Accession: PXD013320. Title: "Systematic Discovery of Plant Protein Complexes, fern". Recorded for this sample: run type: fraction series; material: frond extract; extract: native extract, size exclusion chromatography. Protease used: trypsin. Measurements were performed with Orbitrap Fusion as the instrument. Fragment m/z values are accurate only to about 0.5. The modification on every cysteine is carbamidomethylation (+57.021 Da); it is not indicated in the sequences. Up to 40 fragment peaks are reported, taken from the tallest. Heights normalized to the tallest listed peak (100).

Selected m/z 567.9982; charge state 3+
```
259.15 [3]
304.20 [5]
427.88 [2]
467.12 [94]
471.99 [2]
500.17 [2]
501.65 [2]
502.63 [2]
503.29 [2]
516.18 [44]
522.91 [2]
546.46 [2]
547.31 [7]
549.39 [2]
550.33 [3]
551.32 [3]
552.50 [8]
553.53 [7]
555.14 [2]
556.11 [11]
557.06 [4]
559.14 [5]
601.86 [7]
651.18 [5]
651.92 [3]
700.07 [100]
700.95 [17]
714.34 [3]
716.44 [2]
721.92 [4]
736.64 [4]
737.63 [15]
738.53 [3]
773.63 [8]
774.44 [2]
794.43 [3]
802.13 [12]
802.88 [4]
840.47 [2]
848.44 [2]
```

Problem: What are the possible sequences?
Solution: VGFPVVVRPSYVLGGR, probability 99%

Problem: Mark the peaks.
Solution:
mz,ion
848.44,y8
552.50,y10^2 +VR
700.07,y13^2 +PVV
467.12,y13^3
773.63,y14^2 +F
516.18,y14^3
802.13,y15^2 +G
304.20,b3 +VGF
500.17,b5 +PV
427.88,b8^2 +VVR

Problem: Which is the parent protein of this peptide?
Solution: Carbamoyl phosphate synthase arginine-specific large chain, chloroplastic (KP509_04G106800, A0A8T2V0C5), residues 847 to 862.

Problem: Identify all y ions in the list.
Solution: y8, y10, y13, y14 and y15.

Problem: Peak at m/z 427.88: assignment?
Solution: The identity of the m/z 427.88 peak is b8^2: the first 8 residues (VGFPVVVR), charge 2+.

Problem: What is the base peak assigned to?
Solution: It is y13^2 at m/z 700.07: the last 13 residues (PVVVRPSYVLGGR), charge 2+.